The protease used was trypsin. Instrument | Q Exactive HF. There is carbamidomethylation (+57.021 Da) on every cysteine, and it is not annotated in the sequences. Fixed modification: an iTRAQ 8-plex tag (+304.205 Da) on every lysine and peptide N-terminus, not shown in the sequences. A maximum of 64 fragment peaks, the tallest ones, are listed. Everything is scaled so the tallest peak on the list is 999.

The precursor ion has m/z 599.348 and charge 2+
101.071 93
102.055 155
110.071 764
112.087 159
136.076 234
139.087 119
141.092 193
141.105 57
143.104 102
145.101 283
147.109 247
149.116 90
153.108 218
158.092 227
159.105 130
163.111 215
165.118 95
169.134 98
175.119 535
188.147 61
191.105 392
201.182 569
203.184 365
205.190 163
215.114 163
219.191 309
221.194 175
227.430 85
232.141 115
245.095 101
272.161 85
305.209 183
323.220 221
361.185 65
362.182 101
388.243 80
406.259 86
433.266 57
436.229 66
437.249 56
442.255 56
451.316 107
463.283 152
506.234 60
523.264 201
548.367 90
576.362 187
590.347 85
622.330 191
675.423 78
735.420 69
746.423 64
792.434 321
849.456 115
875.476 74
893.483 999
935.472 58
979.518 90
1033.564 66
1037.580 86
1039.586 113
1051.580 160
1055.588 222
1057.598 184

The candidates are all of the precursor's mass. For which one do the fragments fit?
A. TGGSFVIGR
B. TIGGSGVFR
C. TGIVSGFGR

C
b and y ions matched: 6 for A, 5 for B and 11 for C.

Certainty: 99%
Assignments:
175.119  y1
232.141  y2
436.229  y4
523.264  y5
622.330  y6
735.420  y7
792.434  y8
406.259  b1
463.283  b2
576.362  b3
675.423  b4
158.092  y1-17
215.114  y2-17
362.182  y3-17
506.234  y5-17
548.367  a3
590.347  parent-18^2
112.087  imm. R-17